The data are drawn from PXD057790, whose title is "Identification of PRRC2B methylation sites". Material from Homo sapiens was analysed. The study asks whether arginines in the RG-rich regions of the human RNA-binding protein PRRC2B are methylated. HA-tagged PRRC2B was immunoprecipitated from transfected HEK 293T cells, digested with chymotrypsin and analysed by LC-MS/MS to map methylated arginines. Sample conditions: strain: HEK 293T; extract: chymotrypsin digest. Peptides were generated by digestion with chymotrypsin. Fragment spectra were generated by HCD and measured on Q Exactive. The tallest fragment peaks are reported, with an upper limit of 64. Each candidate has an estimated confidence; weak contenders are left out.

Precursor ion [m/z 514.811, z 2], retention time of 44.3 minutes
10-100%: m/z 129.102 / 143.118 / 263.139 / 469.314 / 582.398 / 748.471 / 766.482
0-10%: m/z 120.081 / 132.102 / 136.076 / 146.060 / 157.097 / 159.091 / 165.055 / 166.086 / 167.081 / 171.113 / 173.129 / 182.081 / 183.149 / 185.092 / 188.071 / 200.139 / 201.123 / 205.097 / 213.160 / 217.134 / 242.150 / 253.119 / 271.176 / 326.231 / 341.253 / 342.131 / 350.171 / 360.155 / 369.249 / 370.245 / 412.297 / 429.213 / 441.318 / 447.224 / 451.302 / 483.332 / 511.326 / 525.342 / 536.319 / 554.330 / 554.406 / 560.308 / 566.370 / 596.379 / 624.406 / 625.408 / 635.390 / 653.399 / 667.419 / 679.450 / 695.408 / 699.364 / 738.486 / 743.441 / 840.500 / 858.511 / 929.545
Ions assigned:
166.086	y1
263.139	y2
350.171	y3
447.224	y4
560.308	y5
858.511	y8
929.545	y9
171.113	b2
242.150	b3
370.245	b4
469.314	b5
582.398	b6
679.450	b7
766.482	b8
429.213	y4-H2O
840.500	y8-H2O
451.302	b5-H2O
748.471	b8-H2O
143.118	a2
441.318	a5
554.406	a6
738.486	a8
157.097	internal PS-CO
167.081	internal PS-H2O
185.092	internal PS
200.139	internal AK
213.160	internal VI
271.176	internal AAK
341.253	internal KVI
120.081	F immonium
Assignment: VAAKVIPSPF
Conf.: 99%
Formula: C50H81N11O12; Monoisotopic mass: 1027.6066 Da; Intensity explained: 74%; Bond coverage: 9 of 9; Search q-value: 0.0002; Source protein: Serine hydroxymethyltransferase, mitochondrial (SHMT2, P34897); Taxon: Homo sapiens